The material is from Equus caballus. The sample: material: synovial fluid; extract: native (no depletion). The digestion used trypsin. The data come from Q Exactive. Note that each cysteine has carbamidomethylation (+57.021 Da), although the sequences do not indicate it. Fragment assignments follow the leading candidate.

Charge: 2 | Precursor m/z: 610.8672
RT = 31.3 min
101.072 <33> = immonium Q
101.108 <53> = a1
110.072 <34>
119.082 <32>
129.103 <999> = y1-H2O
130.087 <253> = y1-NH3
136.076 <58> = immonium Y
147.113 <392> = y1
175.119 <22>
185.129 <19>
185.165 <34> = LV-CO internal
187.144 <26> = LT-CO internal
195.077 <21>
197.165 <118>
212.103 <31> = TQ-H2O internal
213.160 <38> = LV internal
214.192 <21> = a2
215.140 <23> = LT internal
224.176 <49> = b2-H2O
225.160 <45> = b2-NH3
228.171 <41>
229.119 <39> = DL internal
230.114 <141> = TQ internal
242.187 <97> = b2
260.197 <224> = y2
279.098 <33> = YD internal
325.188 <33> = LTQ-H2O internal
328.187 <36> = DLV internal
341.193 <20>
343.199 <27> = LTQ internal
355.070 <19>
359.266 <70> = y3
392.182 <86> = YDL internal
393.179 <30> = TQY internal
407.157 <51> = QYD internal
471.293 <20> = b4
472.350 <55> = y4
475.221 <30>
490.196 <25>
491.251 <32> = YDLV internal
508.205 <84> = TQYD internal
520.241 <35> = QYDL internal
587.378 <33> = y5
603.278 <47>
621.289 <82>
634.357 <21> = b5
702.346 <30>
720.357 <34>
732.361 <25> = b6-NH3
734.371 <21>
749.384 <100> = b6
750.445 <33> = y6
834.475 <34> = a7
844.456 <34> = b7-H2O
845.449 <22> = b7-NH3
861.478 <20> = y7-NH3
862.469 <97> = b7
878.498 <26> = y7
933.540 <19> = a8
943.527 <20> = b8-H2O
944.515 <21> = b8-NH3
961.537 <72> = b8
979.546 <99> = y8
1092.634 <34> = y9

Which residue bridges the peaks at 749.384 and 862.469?
A difference of 113.085 is observed; it matches leucine or isoleucine (L/I), residue mass 113.084.

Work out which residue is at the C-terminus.
Lysine, i.e. K.

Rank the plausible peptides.
KLTQYDLVIK
Reliability: high

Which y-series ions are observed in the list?
y1, y2, y3, y4, y5, y6, y7, y8 and y9.

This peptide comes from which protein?
Inter-alpha-trypsin inhibitor heavy chain H1 (ITIH1, A0A9L0S1S1), residues 170 to 179.

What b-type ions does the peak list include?
b2, b4, b5, b6, b7 and b8.